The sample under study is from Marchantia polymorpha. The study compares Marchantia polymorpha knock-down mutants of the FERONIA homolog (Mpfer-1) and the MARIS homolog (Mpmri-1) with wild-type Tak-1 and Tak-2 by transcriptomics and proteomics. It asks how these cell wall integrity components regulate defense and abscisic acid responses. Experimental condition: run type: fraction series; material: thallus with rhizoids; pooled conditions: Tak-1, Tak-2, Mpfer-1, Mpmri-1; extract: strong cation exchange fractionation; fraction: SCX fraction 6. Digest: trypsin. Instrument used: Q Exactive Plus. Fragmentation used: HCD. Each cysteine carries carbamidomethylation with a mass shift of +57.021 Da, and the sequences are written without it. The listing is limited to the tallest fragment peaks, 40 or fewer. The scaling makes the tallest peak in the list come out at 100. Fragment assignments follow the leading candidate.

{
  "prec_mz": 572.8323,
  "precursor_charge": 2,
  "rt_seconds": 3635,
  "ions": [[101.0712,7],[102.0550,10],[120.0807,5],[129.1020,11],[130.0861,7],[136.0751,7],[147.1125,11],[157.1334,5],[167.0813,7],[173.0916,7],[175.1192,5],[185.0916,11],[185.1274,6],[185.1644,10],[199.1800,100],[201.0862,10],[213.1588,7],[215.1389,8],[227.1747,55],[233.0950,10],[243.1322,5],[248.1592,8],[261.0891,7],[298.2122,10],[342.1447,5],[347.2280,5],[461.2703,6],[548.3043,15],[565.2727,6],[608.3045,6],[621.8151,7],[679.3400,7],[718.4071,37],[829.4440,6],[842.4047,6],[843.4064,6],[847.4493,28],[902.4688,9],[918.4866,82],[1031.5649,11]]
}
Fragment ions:
102.06: imm E
129.10: y(1)-H2O+
130.09: y(1)-NH3+
147.11: y(1)+
157.13: int(LA-CO)
173.09: int(AE-CO)
185.13: int(LA)
199.18: a(2)+
201.09: int(AE)
227.17: b(2)+
248.16: y(2)+
298.21: b(3)+
347.23: y(3)+
461.27: y(4)+
548.30: y(5)+
718.41: y(7)+
829.44: y(8)-H2O+
847.45: y(8)+
918.49: y(9)+
1031.56: y(10)+
Peptide: LLAEGLSNVTK
Chance of being right: 99%
Elemental formula: C50H89N13O17; Theoretical neutral mass: 1143.6499 Da; Precursor mass error: +0.1 ppm; Share of listed intensity explained: 75%; Stretches of unproven order: G5-L6